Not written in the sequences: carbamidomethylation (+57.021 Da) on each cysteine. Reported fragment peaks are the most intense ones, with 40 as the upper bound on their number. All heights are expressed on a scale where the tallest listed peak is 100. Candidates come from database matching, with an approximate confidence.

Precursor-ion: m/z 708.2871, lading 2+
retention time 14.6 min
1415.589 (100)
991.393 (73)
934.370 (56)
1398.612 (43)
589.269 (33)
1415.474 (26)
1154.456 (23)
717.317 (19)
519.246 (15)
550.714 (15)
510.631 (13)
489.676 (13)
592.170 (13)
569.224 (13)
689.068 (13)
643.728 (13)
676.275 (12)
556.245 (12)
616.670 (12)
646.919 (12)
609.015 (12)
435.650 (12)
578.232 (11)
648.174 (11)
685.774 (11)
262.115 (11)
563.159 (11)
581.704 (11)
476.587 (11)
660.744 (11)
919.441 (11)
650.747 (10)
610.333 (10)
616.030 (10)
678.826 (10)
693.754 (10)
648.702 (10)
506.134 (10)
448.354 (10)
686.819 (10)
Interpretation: FNYGGCQGNENR (prob. 0.90)
Mods: only the fixed ones
Monoisotopic mass: 1414.5684 Da
Intensity explained: 31%
Bond coverage: 5 of 11
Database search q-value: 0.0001
Protein match: Serine peptidase inhibitor, Kunitz type 1 a (spint1a, A0A8C9X823)
Neutral mass: 1414.560 Da
Peak assignments: b2 (262.115); y10-NH3 2+ (569.224); y5 (589.269); y6 (717.317); y8 (934.370); y9 (991.393); y10 (1154.456)

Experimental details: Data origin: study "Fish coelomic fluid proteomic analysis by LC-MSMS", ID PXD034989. Enzyme used for proteolysis: trypsin. The instrument used was timsTOF Pro.